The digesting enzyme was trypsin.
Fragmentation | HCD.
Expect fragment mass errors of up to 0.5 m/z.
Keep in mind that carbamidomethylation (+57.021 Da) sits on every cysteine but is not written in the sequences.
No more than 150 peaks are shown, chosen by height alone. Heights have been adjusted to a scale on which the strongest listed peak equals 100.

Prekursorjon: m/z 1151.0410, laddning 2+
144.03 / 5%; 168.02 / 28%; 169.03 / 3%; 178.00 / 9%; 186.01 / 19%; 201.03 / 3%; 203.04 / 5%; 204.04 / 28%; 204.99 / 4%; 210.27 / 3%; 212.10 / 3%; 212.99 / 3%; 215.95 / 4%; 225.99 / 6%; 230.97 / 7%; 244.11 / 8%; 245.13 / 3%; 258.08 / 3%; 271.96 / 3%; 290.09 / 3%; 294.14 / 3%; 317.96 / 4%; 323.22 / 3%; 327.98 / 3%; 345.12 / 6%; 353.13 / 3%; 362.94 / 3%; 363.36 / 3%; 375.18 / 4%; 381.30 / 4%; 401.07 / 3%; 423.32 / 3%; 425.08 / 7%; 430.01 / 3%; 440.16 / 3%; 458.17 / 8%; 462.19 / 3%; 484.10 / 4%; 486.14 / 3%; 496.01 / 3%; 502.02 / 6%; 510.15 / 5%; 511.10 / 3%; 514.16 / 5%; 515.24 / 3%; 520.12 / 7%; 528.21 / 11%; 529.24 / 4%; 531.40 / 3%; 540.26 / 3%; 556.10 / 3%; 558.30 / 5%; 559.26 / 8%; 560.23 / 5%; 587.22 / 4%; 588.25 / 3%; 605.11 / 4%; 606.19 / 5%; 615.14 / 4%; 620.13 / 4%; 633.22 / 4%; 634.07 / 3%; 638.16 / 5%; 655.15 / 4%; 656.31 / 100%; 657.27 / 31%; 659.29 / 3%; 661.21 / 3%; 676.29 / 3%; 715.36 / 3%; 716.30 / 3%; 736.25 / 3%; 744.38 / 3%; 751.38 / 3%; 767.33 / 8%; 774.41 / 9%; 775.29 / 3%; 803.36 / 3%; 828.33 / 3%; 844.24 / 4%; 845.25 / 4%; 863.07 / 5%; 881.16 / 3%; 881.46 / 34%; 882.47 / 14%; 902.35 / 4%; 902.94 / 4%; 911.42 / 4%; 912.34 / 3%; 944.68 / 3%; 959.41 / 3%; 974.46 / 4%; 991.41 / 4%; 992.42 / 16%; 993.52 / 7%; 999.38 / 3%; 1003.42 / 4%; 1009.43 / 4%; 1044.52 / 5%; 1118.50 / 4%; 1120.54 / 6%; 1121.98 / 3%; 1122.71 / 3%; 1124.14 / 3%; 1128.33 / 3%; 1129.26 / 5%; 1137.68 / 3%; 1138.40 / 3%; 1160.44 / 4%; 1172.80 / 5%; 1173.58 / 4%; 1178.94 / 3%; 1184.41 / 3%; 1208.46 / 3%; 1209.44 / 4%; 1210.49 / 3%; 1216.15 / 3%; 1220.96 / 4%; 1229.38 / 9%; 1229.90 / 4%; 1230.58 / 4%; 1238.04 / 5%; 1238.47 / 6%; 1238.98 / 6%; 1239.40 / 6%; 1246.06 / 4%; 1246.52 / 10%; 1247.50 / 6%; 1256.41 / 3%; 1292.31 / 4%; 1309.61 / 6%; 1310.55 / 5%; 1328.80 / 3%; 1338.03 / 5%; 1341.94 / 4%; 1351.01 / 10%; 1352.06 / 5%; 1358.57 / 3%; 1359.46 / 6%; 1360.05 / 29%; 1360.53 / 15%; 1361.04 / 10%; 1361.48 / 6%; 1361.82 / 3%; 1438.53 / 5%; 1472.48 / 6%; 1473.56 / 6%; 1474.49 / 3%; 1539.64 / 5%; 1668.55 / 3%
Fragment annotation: 375.18 = y3 +VEK | 462.19 = y4 +S | 559.26 = y5 +P | 656.31 = y6 +P | 881.46 = y8 +PQ | 1009.43 = y9 +Q | 1309.61 = y12 +TAQ | 1539.64 = y14 +TE | 230.97 = b2 +TE | 520.12 = b5 +SSD | 633.22 = b6 +I | 258.08 = y2-H2O | 767.33 = y7-NH3 | 1120.54 = y10-NH3 | 212.99 = b2-H2O | 615.14 = b6-H2O | 845.25 = b8-H2O | 203.04 = a2 | 290.09 = a3 | 657.27 = y6 13C | 882.47 = y8 13C | 1310.55 = y12 13C
Candidate: TESSDIETETAQQPQPPSVEK, 99%
Modified residues: none; Bond coverage: 11 of 20; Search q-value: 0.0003; Precursor neutral mass: 2300.067 Da